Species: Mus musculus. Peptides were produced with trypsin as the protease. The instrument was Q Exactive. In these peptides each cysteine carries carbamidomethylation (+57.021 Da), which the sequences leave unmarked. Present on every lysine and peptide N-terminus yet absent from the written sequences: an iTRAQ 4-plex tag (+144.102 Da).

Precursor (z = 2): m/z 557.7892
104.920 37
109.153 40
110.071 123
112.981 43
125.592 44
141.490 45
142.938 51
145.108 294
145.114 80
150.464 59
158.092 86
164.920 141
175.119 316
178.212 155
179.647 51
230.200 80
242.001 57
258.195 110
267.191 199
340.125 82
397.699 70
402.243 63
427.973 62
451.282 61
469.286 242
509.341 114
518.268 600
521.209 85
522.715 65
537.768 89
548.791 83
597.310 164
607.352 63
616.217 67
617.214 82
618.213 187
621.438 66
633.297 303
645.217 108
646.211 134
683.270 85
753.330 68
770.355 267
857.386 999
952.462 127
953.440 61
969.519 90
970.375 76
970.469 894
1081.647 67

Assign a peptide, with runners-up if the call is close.
LSHDNTGAR
Probability correct: 98%

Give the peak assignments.
110.071 imm(H), 145.108 whole tag, 158.092 y1-NH3, 175.119 y1, 230.200 a1, 258.195 b1, 340.125 internal-SHD, 397.699 b6-H2O²⁺, 518.268 y5, 597.310 b4, 633.297 y6, 753.330 y7-NH3, 770.355 y7, 857.386 y8

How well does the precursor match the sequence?
The calculated m/z comes out at 557.7897, for an error of -0.9 ppm.

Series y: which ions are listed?
y1, y5, y6, y7 and y8.